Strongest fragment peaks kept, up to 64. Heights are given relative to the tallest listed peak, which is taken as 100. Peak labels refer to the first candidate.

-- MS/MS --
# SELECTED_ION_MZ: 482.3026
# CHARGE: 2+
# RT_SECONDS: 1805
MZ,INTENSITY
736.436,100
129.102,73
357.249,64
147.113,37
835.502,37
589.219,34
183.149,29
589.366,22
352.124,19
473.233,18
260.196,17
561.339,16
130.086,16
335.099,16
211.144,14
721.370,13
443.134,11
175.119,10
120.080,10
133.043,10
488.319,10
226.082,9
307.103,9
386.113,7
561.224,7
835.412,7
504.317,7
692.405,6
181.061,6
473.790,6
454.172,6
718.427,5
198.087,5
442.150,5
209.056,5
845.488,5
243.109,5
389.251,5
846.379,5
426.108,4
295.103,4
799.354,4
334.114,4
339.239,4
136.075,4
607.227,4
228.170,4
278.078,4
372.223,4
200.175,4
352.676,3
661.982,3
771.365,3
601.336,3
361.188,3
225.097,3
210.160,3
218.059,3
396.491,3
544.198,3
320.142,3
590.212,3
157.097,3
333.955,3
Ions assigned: y1 +R at 175.12, y3 +TL at 389.25, y4 +V at 488.32, y5 +T at 589.37, y6 +F at 736.44, y7 +V at 835.50, b2 +KV at 228.17, y3-NH3 at 372.22, y6-H2O at 718.43, b2-H2O at 210.16, b2-NH3 at 211.14, a2 at 200.18, precursor-NH3 2+ at 473.79, imm F at 120.08
ID: KVFTVTLR (confidence 0.99)
Modified residues: none; Elemental formula: C45H78N12O11; Monoisotopic mass: 962.5913 Da; Intensity explained: 30%; Bonds covered: 6 of 7; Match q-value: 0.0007

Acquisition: The proteins underwent trypsin digestion. Instrument of acquisition: Orbitrap Fusion.